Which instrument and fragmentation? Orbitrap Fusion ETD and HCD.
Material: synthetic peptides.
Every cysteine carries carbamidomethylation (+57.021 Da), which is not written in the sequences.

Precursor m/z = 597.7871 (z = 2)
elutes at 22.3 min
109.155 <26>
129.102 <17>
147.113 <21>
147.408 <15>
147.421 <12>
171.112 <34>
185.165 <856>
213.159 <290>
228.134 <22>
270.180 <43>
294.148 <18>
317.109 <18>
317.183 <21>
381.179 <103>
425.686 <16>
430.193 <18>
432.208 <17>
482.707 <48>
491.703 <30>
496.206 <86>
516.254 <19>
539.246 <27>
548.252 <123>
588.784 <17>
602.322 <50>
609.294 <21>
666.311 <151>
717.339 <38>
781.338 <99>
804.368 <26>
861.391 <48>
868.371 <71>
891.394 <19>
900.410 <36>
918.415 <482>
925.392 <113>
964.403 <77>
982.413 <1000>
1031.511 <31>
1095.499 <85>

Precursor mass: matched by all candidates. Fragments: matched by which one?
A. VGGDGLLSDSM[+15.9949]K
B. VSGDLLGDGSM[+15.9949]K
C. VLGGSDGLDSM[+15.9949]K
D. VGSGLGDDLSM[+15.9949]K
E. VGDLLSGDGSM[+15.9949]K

C, namely VLGGSDGLDSM[+15.9949]K. The number of matched b and y ions is 6 for A, 5 for B, 14 for C, 7 for D and 5 for E.

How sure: near certain
Peaks accounted for: y1-H2O at 129.102; y1 at 147.113; internal LG at 171.112; a2 at 185.165; b2 at 213.159; internal LGG at 228.134; b3 at 270.180; y2 at 294.148; internal GGSD at 317.109; y3-CH4SO at 317.183; y3 at 381.179; y8-H2O++ at 425.686; y4-CH4SO at 432.208; y10-H2O++ at 482.707; y4 at 496.206; y11-CH4SO++ at 516.254; y11-H2O++ at 539.246; y11++ at 548.252; parent-H2O++ at 588.784; y6-CH4SO at 602.322; y5 at 609.294; y6 at 666.311; y7-CH4SO at 717.339; y7 at 781.338; y8-CH4SO at 804.368; y9-CH4SO at 861.391; y8 at 868.371; y10-CH4SO at 918.415; y9 at 925.392; y10-H2O at 964.403; y10 at 982.413; y11-CH4SO at 1031.511; y11 at 1095.499